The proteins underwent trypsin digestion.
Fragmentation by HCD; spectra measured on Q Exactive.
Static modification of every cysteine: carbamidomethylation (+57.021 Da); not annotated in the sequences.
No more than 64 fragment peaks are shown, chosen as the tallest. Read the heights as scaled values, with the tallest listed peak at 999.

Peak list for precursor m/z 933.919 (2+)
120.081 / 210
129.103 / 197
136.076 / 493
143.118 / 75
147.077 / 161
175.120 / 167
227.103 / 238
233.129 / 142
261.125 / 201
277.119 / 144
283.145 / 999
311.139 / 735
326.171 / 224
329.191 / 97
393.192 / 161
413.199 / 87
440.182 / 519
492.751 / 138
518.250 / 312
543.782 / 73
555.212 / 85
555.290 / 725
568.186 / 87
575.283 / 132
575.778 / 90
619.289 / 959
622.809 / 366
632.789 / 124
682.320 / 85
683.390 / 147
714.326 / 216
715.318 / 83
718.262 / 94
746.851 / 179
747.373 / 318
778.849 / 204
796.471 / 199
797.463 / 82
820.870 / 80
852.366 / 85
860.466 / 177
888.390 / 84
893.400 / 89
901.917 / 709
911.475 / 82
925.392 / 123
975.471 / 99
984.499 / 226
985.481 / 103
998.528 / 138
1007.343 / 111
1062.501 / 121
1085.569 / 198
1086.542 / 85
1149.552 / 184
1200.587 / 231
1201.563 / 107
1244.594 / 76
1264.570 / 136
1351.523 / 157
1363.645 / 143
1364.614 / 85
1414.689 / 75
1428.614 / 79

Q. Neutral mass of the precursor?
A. That works out to 1865.823 Da: (m/z − 1.00728) × 2.

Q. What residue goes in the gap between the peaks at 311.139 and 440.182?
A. That is a gap of 129.043, so it matches glutamate (E) (residue mass 129.043).

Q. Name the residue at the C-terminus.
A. Arginine (R)

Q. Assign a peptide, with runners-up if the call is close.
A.
- YFEYDSSDLKPEAM[Oxidation]R (prob. 99%)

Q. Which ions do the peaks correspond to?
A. 283.15 (a2); 619.29 (y5); 311.14 (b2); 555.29 (y5-CH4SO); 901.92 (prec-CH4SO++); 440.18 (b3); 136.08 (imm(Y)); 747.37 (y6); 227.10 (int PE); 1200.59 (y11-CH4SO); 714.33 (y12++); 120.08 (imm(F)); 778.85 (y13++); 796.47 (y7-CH4SO); 1149.55 (y10); 746.85 (y13-CH4SO++); 860.47 (y7); 175.12 (y1); 393.19 (y3); 277.12 (int FE); 1363.65 (y12-CH4SO); 998.53 (y9-CH4SO); 1264.57 (y11); 575.28 (y10++); 632.79 (y11++); 925.39 (prec-NH3++); 1007.34 (b8); 329.19 (y3-CH4SO); 718.26 (b5); 852.37 (y14++); 555.21 (int FEYD)